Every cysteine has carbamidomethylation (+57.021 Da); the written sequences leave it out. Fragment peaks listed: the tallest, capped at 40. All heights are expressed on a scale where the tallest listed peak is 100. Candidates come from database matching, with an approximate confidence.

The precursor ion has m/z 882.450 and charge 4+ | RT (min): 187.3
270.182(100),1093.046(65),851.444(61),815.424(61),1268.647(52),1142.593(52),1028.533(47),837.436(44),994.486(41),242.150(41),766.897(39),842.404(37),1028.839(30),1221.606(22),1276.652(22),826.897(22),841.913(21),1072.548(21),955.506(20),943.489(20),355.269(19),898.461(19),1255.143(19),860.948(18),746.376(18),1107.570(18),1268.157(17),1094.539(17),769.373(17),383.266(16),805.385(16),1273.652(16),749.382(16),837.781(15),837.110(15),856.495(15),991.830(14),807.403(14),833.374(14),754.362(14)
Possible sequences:
1. [Carbamyl]-VAVIQFSDDPKVEFLLNAHSSKDEVQNAVQR (toss-up)
2. VAVIQFSDDPK[Carbamyl]VEFLLNAHSSKDEVQNAVQR (long shot)
Protein match: Collagen alpha-3(VI) chain (COL6A3, P12111); Residues: 1271-1301; Taxon: Homo sapiens; Observed mass: 3525.771 Da
Labelled peaks for the leading candidate:
270.182(100) <n/a>,1093.046(65) <y19^2>,851.444(61) <n/a>,815.424(61) <n/a>,1268.647(52) <n/a>,1142.593(52) <y20^2>,1028.533(47) <y18^2>,837.436(44) <n/a>,994.486(41) <n/a>,242.150(41) <n/a>,766.897(39) <n/a>,842.404(37) <n/a>,1028.839(30) <n/a>,1221.606(22) <n/a>,1276.652(22) <n/a>,826.897(22) <n/a>,841.913(21) <y15^2>,1072.548(21) <n/a>,955.506(20) <n/a>,943.489(20) <y8>,355.269(19) <n/a>,898.461(19) <y16^2>,1255.143(19) <y22^2>,860.948(18) <n/a>,746.376(18) <n/a>,1107.570(18) <n/a>,1268.157(17) <n/a>,1094.539(17) <n/a>,769.373(17) <n/a>,383.266(16) <n/a>,805.385(16) <n/a>,1273.652(16) <y11>,749.382(16) <y13^2>,837.781(15) <n/a>,837.110(15) <y22^3>,856.495(15) <n/a>,991.830(14) <y26^3>,807.403(14) <n/a>,833.374(14) <n/a>,754.362(14) <n/a>

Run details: Origin (species): Homo sapiens. Extracellular matrix remodelling in varicose saphenous veins was compared with normal saphenous veins using proteomics. ECM proteins were sequentially extracted with NaCl and guanidine hydrochloride from tissue of six patients per group. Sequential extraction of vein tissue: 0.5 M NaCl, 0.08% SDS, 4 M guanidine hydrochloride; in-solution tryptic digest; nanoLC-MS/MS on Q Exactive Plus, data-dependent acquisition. Experimental condition: material: saphenous vein tissue; clinical group: normal saphenous vein; extract: 4 M guanidine hydrochloride extract. Digestion: trypsin. Fragmentation was carried out by HCD.